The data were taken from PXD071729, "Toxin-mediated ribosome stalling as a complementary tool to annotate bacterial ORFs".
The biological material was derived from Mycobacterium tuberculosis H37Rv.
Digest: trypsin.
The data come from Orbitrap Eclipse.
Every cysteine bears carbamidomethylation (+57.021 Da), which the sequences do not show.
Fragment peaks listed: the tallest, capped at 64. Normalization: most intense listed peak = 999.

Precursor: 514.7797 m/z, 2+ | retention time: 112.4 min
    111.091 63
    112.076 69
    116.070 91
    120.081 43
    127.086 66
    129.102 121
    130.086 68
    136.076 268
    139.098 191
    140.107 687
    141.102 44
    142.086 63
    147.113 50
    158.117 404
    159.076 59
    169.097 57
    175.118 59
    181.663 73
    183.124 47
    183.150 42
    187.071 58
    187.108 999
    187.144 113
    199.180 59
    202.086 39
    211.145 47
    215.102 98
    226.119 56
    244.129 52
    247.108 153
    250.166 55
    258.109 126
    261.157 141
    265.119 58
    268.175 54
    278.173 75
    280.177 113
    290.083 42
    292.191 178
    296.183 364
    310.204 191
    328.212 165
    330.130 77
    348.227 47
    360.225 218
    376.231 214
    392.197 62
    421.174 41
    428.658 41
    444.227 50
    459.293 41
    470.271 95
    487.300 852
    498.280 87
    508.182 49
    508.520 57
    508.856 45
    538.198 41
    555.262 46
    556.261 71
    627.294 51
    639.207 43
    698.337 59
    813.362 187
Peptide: no peptide assigned
Neutral mass: 1027.545 Da